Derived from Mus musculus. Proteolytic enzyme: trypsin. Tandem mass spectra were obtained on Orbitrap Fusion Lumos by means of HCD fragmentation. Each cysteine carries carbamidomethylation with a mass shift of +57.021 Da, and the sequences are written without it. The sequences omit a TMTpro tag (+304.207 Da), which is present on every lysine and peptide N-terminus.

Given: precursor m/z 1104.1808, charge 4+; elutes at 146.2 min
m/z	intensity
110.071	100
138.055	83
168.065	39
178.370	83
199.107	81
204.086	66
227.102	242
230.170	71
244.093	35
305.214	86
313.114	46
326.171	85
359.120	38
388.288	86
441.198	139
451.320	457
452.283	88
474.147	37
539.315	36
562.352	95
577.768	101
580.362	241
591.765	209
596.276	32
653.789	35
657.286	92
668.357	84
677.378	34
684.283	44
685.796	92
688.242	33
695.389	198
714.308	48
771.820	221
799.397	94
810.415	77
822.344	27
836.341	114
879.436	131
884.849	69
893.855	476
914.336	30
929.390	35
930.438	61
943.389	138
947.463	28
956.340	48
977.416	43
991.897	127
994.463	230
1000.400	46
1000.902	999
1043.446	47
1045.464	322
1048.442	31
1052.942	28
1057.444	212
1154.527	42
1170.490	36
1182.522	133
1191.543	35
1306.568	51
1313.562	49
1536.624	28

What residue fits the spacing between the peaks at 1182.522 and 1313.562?
For a gap of 131.040, the match is methionine (M), with residue mass 131.040.

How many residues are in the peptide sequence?
33 residues.

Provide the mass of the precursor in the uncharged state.
From (m/z − 1.00728) × 4 we get 4412.694 Da.

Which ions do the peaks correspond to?
m/z 451.320: y1 +K
m/z 580.362: y2 +E
m/z 695.389: y3 +D
m/z 810.415: y4 +D
m/z 977.416: y5 +S(ph)
m/z 452.283: b1 +F
m/z 539.315: b2 +S
m/z 668.357: b3 +E
m/z 799.397: b4 +M
m/z 930.438: b5 +M
m/z 1045.464: b6 +D
m/z 1182.522: b7 +H
m/z 591.765: b7^2+
m/z 1313.562: b8 +M
m/z 657.286: b8^2+
m/z 685.796: b9^2+ +G
m/z 714.308: b10^2+ +G
m/z 771.820: b11^2+ +D
m/z 836.341: b12^2+ +E
m/z 893.855: b13^2+ +D
m/z 943.389: b14^2+ +V
m/z 1000.902: b15^2+ +D
m/z 1057.444: b16^2+ +L
m/z 1170.490: b18^2+ +PE
m/z 562.352: y2-H2O
m/z 677.378: y3-H2O
m/z 879.436: y5-H3PO4
m/z 994.463: y6-H3PO4
m/z 884.849: b13-H2O^2+
m/z 991.897: b15-H2O^2+
m/z 1048.442: b16-H2O^2+
m/z 1154.527: a7
m/z 199.107: PE-CO internal
m/z 227.102: PE internal
m/z 244.093: QD internal
m/z 326.171: DLP internal
m/z 359.120: GGDE internal
m/z 441.198: PEVD internal
m/z 110.071: H immonium
m/z 305.214: intact tag

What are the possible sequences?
{"FSEMMDHMGGDEDVDLPEVDGADDDS(ph)QDS(ph)DDEK": "99%"}

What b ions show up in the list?
b1, b2, b3, b4, b5, b6, b7, b8, b9, b10, b11, b12, b13, b14, b15, b16 and b18.

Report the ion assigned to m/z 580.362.
What appears at m/z 580.362 is y2, namely the last 2 residues (EK), charge 1+.

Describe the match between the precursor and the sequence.
The error is -0.8 ppm, given a calculated m/z of 1104.1817.